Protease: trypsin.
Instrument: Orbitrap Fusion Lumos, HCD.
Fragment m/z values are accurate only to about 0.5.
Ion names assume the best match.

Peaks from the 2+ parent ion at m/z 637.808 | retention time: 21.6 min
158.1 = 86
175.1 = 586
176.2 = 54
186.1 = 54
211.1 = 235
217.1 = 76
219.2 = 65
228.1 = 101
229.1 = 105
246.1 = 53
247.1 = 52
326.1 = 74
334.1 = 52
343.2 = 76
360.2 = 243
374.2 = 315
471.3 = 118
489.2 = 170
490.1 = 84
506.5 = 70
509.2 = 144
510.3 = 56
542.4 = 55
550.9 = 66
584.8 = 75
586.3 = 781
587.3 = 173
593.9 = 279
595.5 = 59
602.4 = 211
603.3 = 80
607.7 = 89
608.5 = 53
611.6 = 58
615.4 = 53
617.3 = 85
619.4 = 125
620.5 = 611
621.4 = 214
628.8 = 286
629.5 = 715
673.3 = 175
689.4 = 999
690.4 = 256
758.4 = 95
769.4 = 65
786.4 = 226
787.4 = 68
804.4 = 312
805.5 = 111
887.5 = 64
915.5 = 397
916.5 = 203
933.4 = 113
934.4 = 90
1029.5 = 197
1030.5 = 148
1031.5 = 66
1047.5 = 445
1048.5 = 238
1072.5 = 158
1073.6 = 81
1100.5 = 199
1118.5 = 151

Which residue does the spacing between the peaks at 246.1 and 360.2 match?
The step is 114.1; asparagine (N) has residue mass 114.0 and matches it.

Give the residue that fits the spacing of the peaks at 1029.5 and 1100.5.
Observed difference: 71.0. Matching residue: alanine (A). Residue mass: 71.0.

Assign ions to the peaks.
175.1 -> y1 +R, 246.1 -> y2 +A, 360.2 -> y3 +N, 489.2 -> y4 +E, 602.4 -> y5 +I, 689.4 -> y6 +S, 804.4 -> y7 +D, 933.4 -> y8 +E, 1047.5 -> y9 +N, 228.1 -> b2 +AR, 471.3 -> b4 +NE, 586.3 -> b5 +D, 673.3 -> b6 +S, 786.4 -> b7 +I, 915.5 -> b8 +E, 1029.5 -> b9 +N, 1100.5 -> b10 +A, 550.9 -> b10 2+, 158.1 -> y1-NH3, 229.1 -> y2-NH3, 343.2 -> y3-NH3, 211.1 -> b2-NH3, 769.4 -> b7-NH3, 758.4 -> a7, 887.5 -> a8, 628.8 -> prec-H2O 2+, 587.3 -> b5 isotope, 603.3 -> y5 isotope, 690.4 -> y6 isotope, 805.5 -> y7 isotope, 1048.5 -> y9 isotope

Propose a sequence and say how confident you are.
{"ARNEDSIENAR": "very high, 99%"}

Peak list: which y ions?
y1, y2, y3, y4, y5, y6, y7, y8 and y9.

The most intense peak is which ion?
The peak at m/z 689.4 is assigned to y6, which represents the last 6 residues (SIENAR), charge 1+.

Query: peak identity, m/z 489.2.
The ion at m/z 489.2 is y4, corresponding to the last 4 residues (ENAR), charge 1+.

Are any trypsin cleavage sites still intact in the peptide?
1: after R2.